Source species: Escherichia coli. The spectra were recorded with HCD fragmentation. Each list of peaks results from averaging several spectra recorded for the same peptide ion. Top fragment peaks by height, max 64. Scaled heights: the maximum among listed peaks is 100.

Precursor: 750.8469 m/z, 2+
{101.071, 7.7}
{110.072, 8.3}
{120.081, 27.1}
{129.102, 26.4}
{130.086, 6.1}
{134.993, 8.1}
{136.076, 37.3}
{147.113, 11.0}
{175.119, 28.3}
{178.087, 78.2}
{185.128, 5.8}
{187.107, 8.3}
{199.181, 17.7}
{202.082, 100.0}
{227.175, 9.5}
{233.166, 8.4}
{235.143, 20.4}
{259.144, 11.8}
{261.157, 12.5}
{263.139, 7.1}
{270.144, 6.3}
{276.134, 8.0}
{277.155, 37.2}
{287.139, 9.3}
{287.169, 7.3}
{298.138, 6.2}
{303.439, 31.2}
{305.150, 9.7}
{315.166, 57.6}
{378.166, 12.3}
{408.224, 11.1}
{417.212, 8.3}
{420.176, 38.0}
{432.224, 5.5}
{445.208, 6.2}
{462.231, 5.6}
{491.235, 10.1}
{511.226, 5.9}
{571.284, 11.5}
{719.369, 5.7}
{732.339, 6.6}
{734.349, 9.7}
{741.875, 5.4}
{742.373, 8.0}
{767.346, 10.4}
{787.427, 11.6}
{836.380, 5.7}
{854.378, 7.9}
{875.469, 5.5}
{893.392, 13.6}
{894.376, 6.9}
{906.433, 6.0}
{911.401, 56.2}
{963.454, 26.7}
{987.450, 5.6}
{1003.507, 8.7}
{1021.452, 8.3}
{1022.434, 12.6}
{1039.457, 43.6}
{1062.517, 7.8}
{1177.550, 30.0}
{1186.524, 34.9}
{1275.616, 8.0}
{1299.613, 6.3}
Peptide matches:
#1 SNLFQGS(ox)WNFER - firm, 99%
Mods: oxidation on S7; Elemental formula: C67H93N19O21; Protein's organism: Escherichia coli; Residues whose order the peaks leave open: S1-N2, S7-E11
Peak identities: 202.082 is b2, 315.166 is b3, 911.401 is y7, 1039.457 is y8, 1186.524 is y9, 175.119 is y1, 120.081 is imm F, 893.392 is y7-H2O, 1022.434 is y8-NH3, 261.157 is int. LF, 287.139 is y2-NH3, 233.166 is int. LF-CO, 1021.452 is y8-H2O, 276.134 is int. FQ, 854.378 is y6, 101.071 is imm Q, 287.169 is a3, 894.376 is y7-NH3, 732.339 is b7-H2O, 1299.613 is y10, 298.138 is b3-NH3, 445.208 is b4-NH3, 511.226 is y8-H2O^2, 462.231 is b4